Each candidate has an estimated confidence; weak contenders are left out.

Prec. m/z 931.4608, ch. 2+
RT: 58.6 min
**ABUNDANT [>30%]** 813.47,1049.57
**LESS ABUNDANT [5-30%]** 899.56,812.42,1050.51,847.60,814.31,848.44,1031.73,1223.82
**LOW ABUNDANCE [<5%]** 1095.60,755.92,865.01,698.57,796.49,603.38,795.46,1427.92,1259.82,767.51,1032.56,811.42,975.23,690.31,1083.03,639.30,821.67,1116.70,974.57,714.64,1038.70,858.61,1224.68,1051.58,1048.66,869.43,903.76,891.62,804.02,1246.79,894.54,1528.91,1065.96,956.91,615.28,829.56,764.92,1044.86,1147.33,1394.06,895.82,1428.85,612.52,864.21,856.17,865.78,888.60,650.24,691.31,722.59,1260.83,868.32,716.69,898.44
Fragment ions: 639.30 y6, 767.51 y7 +Q, 1049.57 y10 +PGQ, 1259.82 y12 +PI, 603.38 b4, 813.47 b6 +PI, 1095.60 b9 +PGQ, 1223.82 b10 +Q, 1427.92 b12 +GF, 1031.73 y10-H2O, 795.46 b6-H2O, 796.49 b6-NH3, 814.31 b6+i, 1050.51 y10+i, 1224.68 b10+i, 1260.83 y12+i, 1428.85 b12+i
Hits: {"[TMT6plex]-GDNSPIPGQQGFTLSD": "probable, 90%"}
Error: +0.7 ppm
Bonds covered: 5 of 15
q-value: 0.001
From protein: peptidylprolyl isomerase (PECAL_3P17630, A0A8J2SS86)
Position in protein: 270-285
Protein's organism: Pelagomonas calceolata

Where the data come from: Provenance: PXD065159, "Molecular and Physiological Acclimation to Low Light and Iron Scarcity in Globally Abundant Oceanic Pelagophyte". Source organism: Pelagomonas calceolata. Recorded for this sample: strain: CCMP1756; material: cells; medium: Aquil synthetic seawater; mixed conditions: iron replete, deplete and resupply at high and low light, day and night, plus pooled reference; fraction: 3. Protein cleavage by trypsin. Fragmentation was carried out by CID, with LTQ Orbitrap Velos as the instrument. The fragment scans are low resolution (about ±0.5 m/z).